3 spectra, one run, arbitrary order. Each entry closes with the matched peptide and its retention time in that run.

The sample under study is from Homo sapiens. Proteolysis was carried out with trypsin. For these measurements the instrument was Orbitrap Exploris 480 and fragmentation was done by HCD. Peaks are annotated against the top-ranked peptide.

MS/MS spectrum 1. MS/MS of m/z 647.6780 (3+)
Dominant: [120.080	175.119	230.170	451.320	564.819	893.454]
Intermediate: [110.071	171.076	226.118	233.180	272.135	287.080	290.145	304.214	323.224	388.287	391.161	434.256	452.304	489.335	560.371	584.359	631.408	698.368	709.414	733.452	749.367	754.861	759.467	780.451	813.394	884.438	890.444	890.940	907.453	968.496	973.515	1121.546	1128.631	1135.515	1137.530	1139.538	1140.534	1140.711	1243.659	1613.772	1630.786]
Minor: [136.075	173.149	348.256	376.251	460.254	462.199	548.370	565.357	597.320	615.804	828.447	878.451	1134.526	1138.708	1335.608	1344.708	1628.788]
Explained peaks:
120.080,immonium F
136.075,immonium Y
304.214,y2^2
434.256,b1
451.320,y1
564.819,y7^2
597.320,b2
698.368,b3
813.394,b4
884.438,b5
1128.631,y7
1243.659,y8
1344.708,y9
Leading candidate: [TMTpro]-EYTDASFTN[Deamidated]RK[TMTpro] - confident, 98%
Elution time: 51.5 minutes

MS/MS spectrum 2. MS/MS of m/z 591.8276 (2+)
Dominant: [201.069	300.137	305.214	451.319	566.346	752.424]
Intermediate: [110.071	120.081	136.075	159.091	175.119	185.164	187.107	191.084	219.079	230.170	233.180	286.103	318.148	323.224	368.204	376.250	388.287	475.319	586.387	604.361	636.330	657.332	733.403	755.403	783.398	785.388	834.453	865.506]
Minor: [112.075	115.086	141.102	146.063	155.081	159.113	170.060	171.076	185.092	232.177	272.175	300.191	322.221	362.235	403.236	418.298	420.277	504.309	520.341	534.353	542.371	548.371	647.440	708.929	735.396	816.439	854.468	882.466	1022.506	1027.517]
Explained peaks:
159.091,immonium W
159.113,internal SV-CO
187.107,internal SV
191.084,a2
201.069,b2-H2O
219.079,b2
300.137,b3-H2O
300.191,internal SVI
305.214,tag ion
318.148,b3
451.319,y1
566.346,y2
735.396,y3-NH3
752.424,y3
865.506,y4
Leading candidate: MSVIWDK[TMTpro] - confident, 98%
Elution time: 71.2 minutes

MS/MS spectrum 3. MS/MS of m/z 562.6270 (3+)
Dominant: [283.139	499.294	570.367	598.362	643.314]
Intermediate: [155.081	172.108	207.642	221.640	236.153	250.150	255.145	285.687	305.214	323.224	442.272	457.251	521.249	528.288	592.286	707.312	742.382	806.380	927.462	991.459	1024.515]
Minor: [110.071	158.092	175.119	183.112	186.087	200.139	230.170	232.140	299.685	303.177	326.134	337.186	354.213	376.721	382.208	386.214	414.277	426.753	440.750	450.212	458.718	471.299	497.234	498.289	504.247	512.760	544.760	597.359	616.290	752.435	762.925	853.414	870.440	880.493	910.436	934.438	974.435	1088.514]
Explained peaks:
110.071,immonium H
155.081,internal PG
158.092,y1-NH3
175.119,y1
186.087,internal GQ
221.640,b1^2
232.140,y2
250.150,b2^2
283.139,internal PGQ
299.685,b3^2
303.177,y3
305.214,tag ion
376.721,b5^2
382.208,internal VPGQ
386.214,y4-CH4SO
414.277,a1
440.750,b6^2
442.272,b1
450.212,y4
457.251,y5-CH4SO
458.718,y9-H2O^2
471.299,a2
497.234,internal PGQVD
499.294,b2
512.760,y11-CH4SO^2
521.249,y5
528.288,y6-CH4SO
544.760,y11^2
570.367,a3
592.286,y6
598.362,b3
643.314,y7-CH4SO
707.312,y7
742.382,y8-CH4SO
752.435,b5
806.380,y8
870.440,y9-CH4SO
880.493,b6
927.462,y10-CH4SO
934.438,y9
974.435,y10-NH3
991.459,y10
1024.515,y11-CH4SO
1088.514,y11
Leading candidate: [TMTpro]-HGVPGQVDAAM[Oxidation]AGR - confident, 99%
Elution time: 30.0 minutes